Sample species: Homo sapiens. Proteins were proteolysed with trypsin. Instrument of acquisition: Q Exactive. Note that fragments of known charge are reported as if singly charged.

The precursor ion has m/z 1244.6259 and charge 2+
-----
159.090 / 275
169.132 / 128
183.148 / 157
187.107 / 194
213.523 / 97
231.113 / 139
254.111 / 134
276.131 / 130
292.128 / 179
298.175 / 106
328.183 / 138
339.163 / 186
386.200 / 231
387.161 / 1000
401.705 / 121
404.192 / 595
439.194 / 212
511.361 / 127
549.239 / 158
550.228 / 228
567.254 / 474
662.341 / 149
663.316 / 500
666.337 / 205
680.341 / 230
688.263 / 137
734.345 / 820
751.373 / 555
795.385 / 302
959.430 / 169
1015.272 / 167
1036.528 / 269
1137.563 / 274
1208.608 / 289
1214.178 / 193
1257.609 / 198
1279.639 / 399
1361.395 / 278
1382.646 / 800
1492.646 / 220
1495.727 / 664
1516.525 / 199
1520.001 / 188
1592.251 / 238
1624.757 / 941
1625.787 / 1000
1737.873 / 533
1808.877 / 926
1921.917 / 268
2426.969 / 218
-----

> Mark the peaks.
666.337 is y_5, 795.385 is y_6, 1036.528 is y_8, 1137.563 is y_9, 1208.608 is y_10, 1279.639 is y_11, 1382.646 is y_12, 1495.727 is y_13, 1624.757 is y_14, 1737.873 is y_15, 1808.877 is y_16, 276.131 is b_2, 404.192 is b_3, 567.254 is b_4, 680.341 is b_5, 751.373 is b_6, 386.200 is y_3-H2O, 387.161 is b_3-NH3, 549.239 is b_4-H2O, 550.228 is b_4-NH3, 662.341 is b_5-H2O, 663.316 is b_5-NH3, 734.345 is b_6-NH3, 292.128 is internal-QY, 439.194 is internal-FQY

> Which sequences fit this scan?
QFQYIAIELCAATLQEYVEQK
Match confidence: 99%